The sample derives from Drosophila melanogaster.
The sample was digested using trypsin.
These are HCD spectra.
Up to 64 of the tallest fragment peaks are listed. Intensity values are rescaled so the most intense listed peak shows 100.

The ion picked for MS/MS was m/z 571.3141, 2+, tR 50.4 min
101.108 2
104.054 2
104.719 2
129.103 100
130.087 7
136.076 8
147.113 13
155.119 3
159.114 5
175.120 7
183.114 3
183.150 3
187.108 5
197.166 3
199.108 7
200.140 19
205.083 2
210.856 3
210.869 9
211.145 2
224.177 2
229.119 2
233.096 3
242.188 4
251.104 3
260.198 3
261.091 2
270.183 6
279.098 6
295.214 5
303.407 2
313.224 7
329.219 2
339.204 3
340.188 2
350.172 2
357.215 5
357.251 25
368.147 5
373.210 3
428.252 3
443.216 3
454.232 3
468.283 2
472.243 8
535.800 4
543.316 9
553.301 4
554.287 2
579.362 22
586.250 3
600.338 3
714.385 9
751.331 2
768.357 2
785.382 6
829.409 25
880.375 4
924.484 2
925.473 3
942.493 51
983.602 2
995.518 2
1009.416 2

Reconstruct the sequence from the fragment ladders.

A precursor at m/z 571.3141 with charge 2+ means a neutral mass of 1140.614 Da.

y ions, from the C-terminus, starting at water plus a proton (19.018):
y1 147.113: +128.095 = K
y2 260.198: +113.085 = L/I
y3 357.251: +97.053 = P
y5 600.338: +243.087 = possibly D + Q, or E + N, or G + W
y6 714.385: +114.047 = N
y7 829.409: +115.024 = D
y8 942.493: +113.084 = L/I
Gap between the last y ion and the whole peptide (MH+): 199.13 = possibly A + K

Here is the b series, read from the N-terminus and starting from a proton (1.007):
b2 200.140: +199.133 = possibly A + K
b3 313.224: +113.084 = L/I
b4 428.252: +115.028 = D
b? 785.382: +357.130 = an unread stretch
b? 995.518: +210.136 = possibly L/I + P
MH+ - H2O - last b ion: 128.09 = K

Reading, N- to C-terminus: <gap 199.133>LDN<gap 243.087>PLK (unresolved stretches are given as masses). L = Leu or Ile.

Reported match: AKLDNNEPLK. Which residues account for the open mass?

- AK: calculated 199.132, observed 199.133
- NE: calculated 243.086, observed 243.087
Calculated mass 1140.614 Da; observed 1140.614 Da.

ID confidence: strong, 90%
Assignments: 101.108 is imm. K; 129.103 is y1-H2O+; 130.087 is y1-NH3+; 147.113 is y1+; 183.114 is b2-NH3+; 183.150 is PL-CO internal; 200.140 is b2+; 211.145 is PL internal; 229.119 is LD internal; 242.188 is y2-H2O+; 260.198 is y2+; 295.214 is b3-H2O+; 313.224 is b3+; 340.188 is EPL internal; 357.215 is KLD internal; 357.251 is y3+; 428.252 is b4+; 454.232 is NEPL internal; 468.283 is y4-H2O+; 535.800 is y9++; 600.338 is y5+; 714.385 is y6+; 768.357 is b7-NH3+; 785.382 is b7+; 829.409 is y7+; 924.484 is y8-H2O+; 925.473 is y8-NH3+; 942.493 is y8+; 995.518 is b9+